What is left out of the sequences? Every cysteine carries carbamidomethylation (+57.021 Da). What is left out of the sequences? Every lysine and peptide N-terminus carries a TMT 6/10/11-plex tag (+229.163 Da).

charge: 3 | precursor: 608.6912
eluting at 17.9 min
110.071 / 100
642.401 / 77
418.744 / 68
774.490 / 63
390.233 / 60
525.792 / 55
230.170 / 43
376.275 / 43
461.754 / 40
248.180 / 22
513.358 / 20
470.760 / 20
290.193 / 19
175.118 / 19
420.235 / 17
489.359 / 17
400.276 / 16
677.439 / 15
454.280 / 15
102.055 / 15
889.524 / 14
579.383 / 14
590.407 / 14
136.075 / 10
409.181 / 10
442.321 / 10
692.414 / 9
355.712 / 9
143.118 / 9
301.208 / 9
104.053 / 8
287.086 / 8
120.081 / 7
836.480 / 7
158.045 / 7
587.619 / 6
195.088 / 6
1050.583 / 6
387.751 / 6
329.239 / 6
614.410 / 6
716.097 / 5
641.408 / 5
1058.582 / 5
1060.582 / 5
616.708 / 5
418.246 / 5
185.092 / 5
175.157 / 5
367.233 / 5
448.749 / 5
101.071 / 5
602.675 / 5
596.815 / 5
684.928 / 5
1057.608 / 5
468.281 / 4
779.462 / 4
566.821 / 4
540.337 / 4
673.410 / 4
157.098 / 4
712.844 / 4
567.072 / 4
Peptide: AVLEHGVDPSTIK
Est. probability: 99%
PTMs: only the fixed ones
Formula: C76[13C]8H140N18[15N]2O24
Calculated mass: 1823.0558 Da
Intensity explained: 67%
Bonds covered: 12 of 12
Precursor neutral mass: 1823.052 Da
Order not shown by the fragments: none
Annotated peaks: imm. E (102.055) | imm. H (110.071) | int GV (157.098) | int PS (185.092) | int HG (195.088) | tag ion (230.170) | b1 (301.208) | y1 (376.275) | y5 2+ (387.751) | b5 2+ (390.233) | b2 (400.276) | int HGVD (409.181) | b6 2+ (418.744) | b7 2+ (468.281) | y2 (489.359) | b3 (513.358) | b8 2+ (525.792) | y3 (590.407) | a4 (614.410) | b4 (642.401) | y4 (677.439) | y5 (774.490) | b5 (779.462) | b6 (836.480) | y6 (889.524) | b8 (1050.583)

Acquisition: This sample is of Qipengyuania flava origin. The study asks how the cold-seep bacterium Erythrobacter flavus 21-3, which lacks the Sox complex, oxidises thiosulfate and makes zero-valent sulfur. TMT proteomics compared cells grown in 2216E medium with or without 40 mM thiosulfate, harvested at 18 h and 36 h, in three biological replicates. Candidate genes were then tested with knockout mutants. Sample conditions: strain: 21-3; genome: CP032228; material: cells; genotype: wild type; medium: 2216E marine broth in artificial seawater. Proteins were digested with trypsin. Fragment spectra were generated by HCD and measured on Q Exactive Plus.